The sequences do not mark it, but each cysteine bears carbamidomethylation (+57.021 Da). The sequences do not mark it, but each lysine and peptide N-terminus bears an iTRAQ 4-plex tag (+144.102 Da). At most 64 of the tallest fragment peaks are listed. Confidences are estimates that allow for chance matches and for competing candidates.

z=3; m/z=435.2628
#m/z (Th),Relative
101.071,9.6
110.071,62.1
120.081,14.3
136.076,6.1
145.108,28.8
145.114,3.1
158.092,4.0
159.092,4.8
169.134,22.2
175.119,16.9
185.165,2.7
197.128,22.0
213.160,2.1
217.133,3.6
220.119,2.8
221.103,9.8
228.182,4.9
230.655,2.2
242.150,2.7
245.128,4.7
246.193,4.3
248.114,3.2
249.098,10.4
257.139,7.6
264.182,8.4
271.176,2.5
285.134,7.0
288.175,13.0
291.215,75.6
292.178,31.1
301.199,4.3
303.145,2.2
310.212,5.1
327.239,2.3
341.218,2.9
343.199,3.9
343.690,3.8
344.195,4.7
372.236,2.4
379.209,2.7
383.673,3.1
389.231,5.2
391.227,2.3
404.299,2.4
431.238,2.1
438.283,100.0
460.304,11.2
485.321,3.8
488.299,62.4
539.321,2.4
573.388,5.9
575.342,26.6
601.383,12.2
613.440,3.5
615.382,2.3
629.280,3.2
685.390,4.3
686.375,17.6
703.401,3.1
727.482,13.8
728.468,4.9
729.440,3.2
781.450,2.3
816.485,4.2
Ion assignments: 291.215: y1 +K; 438.283: y2 +F; 575.342: y3 +H; 288.175: y3++; 703.401: y4 +Q; 816.485: y5 +I; 292.178: b1 +F; 389.231: b2 +P; 488.299: b3 +V; 601.383: b4 +I; 729.440: b5 +Q; 685.390: y4-H2O; 686.375: y4-NH3; 343.690: y4-NH3++; 264.182: a1; 460.304: a3; 573.388: a4; 169.134: PV-CO internal; 185.165: VI-CO internal; 197.128: PV internal; 213.160: VI internal; 242.150: IQ internal; 257.139: HF-CO internal; 285.134: HF internal; 310.212: PVI internal; 341.218: VIQ internal; 379.209: IQH internal; 101.071: imm Q; 110.071: imm H; 120.081: imm F; 145.108: tag ion
Likeliest peptide: FPVIQHFK [high, 99%]
Mods: only the fixed ones
Calculated monoisotopic mass: 1302.7692 Da
Backbone bonds with an ion: 7 of 7
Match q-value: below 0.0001
Source protein: Serine/threonine-protein phosphatase 2A activator (Ptpa, P58389)
Protein's organism: Mus musculus
Measured neutral mass: 1302.767 Da

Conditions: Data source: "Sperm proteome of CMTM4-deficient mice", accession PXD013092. The sample is from Mus musculus. The sample: material: sperm; itraq mix: Cmtm4 knockout and wild type. Cleaved with trypsin. Source instrument: Q Exactive.